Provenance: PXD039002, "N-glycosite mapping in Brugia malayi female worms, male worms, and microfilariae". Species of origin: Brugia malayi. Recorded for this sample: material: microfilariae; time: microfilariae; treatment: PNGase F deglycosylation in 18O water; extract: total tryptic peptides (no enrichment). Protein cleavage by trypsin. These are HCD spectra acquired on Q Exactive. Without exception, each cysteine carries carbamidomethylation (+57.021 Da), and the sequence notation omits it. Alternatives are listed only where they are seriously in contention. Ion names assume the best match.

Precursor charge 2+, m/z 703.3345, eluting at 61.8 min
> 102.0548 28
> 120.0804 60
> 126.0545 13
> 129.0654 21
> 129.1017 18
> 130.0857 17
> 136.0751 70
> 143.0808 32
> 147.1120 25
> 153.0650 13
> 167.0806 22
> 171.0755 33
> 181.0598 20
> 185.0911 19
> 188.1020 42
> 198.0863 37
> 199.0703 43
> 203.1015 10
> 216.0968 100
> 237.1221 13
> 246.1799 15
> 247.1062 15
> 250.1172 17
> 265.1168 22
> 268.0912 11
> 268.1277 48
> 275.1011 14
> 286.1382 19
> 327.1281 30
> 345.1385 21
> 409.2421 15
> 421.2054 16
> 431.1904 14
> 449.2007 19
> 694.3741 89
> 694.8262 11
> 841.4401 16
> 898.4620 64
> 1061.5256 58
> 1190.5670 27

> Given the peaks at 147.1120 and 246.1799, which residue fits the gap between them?
Difference 99.0679, in line with valine (V) (residue mass 99.0684).

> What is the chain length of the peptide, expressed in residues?
It contains 12 residues.

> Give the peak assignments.
y1	147.11
y2	246.18
y3	409.24
y6	694.37
y7	841.44
y8	898.46
y9	1061.53
y10	1190.57
b2	216.10
b3	345.14
y1-18	129.10
y1-17	130.09
b2-18	198.09
b2-17	199.07
b3-18	327.13
a2	188.10
int. PS-18	167.08
int. PS	185.09
int. TY-28	237.12
int. TY-18	247.11
int. TY	265.12
int. PST-18	268.13
int. PST	286.14
int. PSTY	449.20
imm. E	102.05
imm. F	120.08
imm. Y	136.08

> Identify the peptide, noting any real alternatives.
NTEYGFPSTYVK
Confidence in the match: near certain, 99%

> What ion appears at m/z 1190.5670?
What appears at m/z 1190.5670 is y10, namely the last 10 residues (EYGFPSTYVK), charge 1+.

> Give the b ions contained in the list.
b2 and b3.

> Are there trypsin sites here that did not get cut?
No missed cleavages.

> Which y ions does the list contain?
y1, y2, y3, y6, y7, y8, y9 and y10.